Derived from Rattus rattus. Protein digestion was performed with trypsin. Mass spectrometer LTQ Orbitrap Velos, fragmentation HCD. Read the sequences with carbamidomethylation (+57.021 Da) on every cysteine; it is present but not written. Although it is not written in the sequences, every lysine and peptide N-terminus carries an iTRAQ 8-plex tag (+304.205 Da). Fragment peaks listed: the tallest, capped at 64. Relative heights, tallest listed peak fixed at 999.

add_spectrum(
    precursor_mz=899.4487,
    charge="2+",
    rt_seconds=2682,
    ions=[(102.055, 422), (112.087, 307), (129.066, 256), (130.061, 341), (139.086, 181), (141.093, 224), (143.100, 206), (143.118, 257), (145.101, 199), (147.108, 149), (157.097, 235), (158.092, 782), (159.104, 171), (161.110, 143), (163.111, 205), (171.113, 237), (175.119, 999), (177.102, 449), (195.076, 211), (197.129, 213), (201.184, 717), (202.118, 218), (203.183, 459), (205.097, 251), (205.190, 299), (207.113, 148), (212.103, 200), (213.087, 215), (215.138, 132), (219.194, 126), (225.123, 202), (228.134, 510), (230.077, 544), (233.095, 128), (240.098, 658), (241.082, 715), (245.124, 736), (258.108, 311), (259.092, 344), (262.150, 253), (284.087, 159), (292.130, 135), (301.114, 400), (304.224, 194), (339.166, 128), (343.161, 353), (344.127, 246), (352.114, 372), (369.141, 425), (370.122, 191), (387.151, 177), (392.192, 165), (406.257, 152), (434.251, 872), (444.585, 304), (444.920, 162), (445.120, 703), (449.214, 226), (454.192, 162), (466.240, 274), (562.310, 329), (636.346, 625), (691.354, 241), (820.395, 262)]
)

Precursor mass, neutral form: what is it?
1796.883 Da, which is the difference m/z − 1.00728 multiplied by 2.

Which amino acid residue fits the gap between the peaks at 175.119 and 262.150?
For a gap of 87.031, the match is serine (S), with residue mass 87.032.

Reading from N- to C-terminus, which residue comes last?
Arginine, R.

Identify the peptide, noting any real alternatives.
EQEELNDAVGFSR, probability 99%

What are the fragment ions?
175.12 = y1 | 434.25 = b1 | 158.09 = y1-NH3 | 245.12 = y2-NH3 | 636.35 = y6 | 228.13 = int. AVG | 369.14 = int. QEE-H2O | 102.06 = E immonium | 301.11 = int. NDA | 343.16 = int. LND | 562.31 = b2 | 112.09 = R-NH3 immonium | 466.24 = y4 | 820.40 = b4 | 262.15 = y2 | 691.35 = b3 | 449.21 = y4-NH3 | 387.15 = int. QEE | 392.19 = y3-NH3 | 406.26 = a1 | 292.13 = int. GFS

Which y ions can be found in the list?
y1, y2, y4 and y6.

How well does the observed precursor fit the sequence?
Error -1.1 ppm vs. calculated m/z 899.4497.